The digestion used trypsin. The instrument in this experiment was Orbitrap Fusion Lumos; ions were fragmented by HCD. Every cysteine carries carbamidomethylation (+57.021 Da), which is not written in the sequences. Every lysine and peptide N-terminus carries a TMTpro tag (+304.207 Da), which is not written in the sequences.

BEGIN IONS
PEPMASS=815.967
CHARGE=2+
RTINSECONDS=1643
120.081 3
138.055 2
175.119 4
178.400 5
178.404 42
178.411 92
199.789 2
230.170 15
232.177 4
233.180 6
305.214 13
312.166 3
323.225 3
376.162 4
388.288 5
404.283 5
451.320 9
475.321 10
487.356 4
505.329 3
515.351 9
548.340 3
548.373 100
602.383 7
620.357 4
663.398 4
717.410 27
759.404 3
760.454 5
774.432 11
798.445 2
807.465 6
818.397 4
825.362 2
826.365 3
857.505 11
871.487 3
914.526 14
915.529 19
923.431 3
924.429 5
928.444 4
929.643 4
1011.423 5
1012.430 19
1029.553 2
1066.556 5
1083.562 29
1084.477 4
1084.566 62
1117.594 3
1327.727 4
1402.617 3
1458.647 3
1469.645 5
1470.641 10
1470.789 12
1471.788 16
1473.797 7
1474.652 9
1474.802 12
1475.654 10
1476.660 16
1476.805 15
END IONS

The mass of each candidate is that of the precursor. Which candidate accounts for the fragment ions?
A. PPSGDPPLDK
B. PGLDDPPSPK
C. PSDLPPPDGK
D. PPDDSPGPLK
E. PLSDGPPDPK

Best fit: E
Matched ions (b and y): 1 for A, 3 for B, 3 for C, 1 for D and 13 for E.

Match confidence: confident
Identified fragments: 305.214 (cleaved tag) | 451.320 (y1) | 487.356 (a2) | 515.351 (b2) | 548.373 (y2) | 602.383 (b3) | 663.398 (y3) | 717.410 (b4) | 760.454 (y4) | 774.432 (b5) | 857.505 (y5) | 871.487 (b6) | 914.526 (y6) | 1029.553 (y7) | 1083.562 (b8)